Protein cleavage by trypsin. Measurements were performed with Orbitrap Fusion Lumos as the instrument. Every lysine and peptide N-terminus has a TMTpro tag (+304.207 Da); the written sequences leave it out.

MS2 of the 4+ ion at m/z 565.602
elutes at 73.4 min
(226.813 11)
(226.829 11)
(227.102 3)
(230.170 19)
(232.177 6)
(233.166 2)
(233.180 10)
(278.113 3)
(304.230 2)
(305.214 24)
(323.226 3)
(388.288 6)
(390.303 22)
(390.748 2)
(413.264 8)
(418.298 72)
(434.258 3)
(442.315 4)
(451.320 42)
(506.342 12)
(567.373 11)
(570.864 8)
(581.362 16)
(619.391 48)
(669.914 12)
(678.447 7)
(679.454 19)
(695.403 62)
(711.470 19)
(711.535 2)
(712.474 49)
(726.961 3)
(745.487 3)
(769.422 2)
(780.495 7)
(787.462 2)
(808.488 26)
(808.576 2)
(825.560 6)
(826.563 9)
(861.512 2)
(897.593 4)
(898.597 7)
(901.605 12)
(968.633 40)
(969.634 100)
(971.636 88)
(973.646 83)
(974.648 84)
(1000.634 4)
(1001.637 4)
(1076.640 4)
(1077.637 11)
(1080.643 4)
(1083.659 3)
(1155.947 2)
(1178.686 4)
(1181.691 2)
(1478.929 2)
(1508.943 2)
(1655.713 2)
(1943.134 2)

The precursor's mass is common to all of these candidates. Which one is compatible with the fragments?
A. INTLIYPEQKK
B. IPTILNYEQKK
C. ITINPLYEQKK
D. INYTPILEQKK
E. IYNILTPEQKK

Answer: E

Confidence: 99%
Explained peaks: 305.214 cleaved tag, 390.303 a1, 413.264 y5^3, 418.298 b1, 442.315 y2^2, 451.320 y1, 506.342 y3^2, 570.864 y4^2, 581.362 b2, 619.391 y5^2, 669.914 y6^2, 695.403 b3, 780.495 a4, 787.462 PEQK internal, 808.488 b4